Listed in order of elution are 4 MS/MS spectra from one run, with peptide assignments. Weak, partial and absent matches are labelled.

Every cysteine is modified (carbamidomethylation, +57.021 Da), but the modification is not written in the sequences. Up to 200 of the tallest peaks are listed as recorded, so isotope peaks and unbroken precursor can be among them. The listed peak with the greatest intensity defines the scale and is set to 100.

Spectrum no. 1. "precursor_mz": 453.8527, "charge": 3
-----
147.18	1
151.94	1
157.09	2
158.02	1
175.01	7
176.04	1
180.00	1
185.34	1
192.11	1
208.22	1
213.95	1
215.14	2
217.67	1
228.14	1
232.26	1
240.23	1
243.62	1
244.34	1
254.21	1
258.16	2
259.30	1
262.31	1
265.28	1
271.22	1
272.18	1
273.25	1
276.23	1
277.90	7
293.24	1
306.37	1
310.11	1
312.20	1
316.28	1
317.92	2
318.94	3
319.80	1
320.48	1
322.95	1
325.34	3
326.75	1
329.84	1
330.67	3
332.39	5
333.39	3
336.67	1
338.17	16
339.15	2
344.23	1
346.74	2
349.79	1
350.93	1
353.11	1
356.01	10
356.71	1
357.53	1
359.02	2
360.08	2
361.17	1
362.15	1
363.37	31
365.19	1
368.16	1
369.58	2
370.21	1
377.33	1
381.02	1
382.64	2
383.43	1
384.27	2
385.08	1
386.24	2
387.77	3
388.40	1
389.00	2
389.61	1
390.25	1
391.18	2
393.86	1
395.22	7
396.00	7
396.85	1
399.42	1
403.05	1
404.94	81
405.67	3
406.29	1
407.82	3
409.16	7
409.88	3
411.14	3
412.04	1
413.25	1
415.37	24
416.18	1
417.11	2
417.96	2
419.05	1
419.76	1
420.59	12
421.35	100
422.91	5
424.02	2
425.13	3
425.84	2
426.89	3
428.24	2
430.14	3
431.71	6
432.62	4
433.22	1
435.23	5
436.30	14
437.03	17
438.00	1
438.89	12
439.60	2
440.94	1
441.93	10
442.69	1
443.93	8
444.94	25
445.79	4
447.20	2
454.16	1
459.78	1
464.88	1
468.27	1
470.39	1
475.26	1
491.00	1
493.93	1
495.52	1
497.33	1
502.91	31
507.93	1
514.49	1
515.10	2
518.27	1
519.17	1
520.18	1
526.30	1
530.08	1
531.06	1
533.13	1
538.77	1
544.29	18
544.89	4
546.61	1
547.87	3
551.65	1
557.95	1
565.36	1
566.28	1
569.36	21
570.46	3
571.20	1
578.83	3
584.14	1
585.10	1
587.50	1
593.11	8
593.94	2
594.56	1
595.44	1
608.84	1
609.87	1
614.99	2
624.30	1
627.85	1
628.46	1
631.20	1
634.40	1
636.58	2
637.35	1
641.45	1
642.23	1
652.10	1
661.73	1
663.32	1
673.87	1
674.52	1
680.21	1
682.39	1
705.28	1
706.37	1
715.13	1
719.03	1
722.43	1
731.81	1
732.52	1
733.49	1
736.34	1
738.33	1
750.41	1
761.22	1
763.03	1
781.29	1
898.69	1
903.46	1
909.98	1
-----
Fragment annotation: none made
Candidates: no reliable match
Precursor neutral mass: 1358.536 Da

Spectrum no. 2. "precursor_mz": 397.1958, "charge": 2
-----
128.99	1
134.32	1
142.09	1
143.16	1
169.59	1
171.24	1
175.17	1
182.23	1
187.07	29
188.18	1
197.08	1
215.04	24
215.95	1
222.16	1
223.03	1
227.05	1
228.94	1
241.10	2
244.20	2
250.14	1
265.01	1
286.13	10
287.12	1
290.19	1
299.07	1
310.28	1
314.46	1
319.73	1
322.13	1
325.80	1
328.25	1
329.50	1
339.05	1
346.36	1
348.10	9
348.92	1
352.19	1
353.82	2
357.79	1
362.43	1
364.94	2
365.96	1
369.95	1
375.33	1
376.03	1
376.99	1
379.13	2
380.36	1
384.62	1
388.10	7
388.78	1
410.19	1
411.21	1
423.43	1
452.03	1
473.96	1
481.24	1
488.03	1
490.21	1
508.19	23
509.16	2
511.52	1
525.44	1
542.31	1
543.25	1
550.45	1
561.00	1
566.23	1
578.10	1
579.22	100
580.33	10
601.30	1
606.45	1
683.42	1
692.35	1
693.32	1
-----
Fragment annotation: 579.22 is y5, 187.07 is a2, 215.04 is b2, 508.19 is y4, 580.33 is y5 M+1, 286.13 is b3, 348.10 is p-98^2, 388.10 is p-18^2, 509.16 is y4 M+1
Candidates:
1) TLAPS[Phospho]PK | 45%
2) TLAGSCGK | 30%
3) anything else | 25%
Precursor neutral mass: 792.377 Da

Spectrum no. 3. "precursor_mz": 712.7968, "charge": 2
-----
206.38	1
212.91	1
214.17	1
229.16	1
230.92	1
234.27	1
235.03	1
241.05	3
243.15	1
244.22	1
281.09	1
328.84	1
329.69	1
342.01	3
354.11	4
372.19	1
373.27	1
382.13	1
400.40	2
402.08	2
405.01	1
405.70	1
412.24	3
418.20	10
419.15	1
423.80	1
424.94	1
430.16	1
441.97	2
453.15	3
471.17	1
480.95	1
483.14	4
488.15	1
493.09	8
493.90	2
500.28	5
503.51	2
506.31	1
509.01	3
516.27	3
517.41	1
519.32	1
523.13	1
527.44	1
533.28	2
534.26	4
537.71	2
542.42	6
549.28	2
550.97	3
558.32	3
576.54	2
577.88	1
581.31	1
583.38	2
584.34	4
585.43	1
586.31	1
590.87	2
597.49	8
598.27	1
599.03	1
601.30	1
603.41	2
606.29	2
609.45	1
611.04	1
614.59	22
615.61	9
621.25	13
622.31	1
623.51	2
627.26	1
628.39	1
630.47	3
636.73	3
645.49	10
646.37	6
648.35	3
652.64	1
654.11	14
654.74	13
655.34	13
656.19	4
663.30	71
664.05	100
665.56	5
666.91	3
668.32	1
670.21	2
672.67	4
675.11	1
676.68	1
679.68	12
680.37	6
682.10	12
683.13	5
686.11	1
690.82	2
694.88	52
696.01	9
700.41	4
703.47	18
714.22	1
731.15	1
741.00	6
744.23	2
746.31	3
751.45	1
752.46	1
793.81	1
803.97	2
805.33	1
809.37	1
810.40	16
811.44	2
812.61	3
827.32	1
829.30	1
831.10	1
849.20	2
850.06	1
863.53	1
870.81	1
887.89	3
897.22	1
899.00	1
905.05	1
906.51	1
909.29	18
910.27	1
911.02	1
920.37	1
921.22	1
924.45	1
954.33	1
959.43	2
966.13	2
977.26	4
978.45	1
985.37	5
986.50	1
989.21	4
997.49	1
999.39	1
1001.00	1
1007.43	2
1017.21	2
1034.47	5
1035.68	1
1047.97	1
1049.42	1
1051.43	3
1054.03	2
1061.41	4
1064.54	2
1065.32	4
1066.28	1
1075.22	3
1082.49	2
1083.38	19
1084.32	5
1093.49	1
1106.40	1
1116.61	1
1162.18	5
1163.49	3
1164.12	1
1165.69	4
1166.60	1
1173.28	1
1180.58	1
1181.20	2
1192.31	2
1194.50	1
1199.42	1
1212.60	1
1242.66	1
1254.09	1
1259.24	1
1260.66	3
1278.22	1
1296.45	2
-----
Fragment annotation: none made
Candidates: unidentified
Precursor neutral mass: 1423.579 Da

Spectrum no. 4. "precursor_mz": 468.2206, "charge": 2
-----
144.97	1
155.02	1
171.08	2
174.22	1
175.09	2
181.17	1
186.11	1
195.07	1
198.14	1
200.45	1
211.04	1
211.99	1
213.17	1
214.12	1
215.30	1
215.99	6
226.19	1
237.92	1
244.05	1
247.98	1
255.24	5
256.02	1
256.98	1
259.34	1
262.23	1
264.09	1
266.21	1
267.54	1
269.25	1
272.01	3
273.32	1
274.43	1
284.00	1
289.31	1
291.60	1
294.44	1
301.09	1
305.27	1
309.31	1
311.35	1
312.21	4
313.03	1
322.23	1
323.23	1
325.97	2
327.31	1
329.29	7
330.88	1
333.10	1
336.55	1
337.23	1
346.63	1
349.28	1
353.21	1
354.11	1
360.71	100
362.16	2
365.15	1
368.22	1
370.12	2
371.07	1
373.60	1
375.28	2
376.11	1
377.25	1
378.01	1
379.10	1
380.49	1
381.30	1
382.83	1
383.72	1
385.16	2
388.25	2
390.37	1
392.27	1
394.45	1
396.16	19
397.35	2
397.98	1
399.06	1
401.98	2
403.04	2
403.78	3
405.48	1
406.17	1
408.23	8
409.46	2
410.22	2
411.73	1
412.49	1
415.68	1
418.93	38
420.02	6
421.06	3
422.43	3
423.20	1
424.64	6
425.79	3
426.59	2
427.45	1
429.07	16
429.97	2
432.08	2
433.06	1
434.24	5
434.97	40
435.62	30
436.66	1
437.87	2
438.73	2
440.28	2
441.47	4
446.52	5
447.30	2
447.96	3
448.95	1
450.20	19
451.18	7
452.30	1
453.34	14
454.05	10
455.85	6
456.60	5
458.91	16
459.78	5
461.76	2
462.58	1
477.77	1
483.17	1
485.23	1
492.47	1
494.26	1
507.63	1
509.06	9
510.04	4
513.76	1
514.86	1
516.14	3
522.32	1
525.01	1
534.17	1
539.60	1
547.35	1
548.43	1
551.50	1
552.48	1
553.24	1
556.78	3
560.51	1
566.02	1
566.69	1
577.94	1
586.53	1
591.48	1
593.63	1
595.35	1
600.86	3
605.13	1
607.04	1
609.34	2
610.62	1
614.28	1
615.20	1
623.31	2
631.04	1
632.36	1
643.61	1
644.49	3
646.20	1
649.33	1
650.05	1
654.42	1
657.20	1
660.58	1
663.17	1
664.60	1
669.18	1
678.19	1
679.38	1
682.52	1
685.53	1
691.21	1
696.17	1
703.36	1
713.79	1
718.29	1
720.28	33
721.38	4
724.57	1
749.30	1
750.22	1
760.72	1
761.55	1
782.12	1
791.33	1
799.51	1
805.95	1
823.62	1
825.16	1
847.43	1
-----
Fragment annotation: 360.71 is y6^2, 418.93 is p-98^2, 720.28 is y6, 396.16 is y7^2, 458.91 is p-18^2, 509.06 is b6-98, 408.23 is b5-18, 329.29 is y3, 215.99 is b3, 721.38 is y6 M+1, 175.09 is y1, 623.31 is y5
Candidates:
1) SGAPLT[Phospho]PGR | 85%
2) anything else | 15%
Chemical formula: C36H63N12O15P
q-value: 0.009
Precursor neutral mass: 934.427 Da

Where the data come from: Derived from Mus musculus. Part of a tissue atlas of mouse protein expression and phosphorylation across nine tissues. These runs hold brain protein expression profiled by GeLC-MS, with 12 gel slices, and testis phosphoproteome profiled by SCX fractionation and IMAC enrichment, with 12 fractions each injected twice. Recorded for this sample: run type: fraction series; material: testis; extract: phosphopeptides, SCX-IMAC enrichment; fraction: 5. Digestion of the proteins employed trypsin. The peptide ions were fragmented by CID; the mass spectrometer was LTQ Orbitrap. Expect fragment mass errors of up to 0.5 m/z.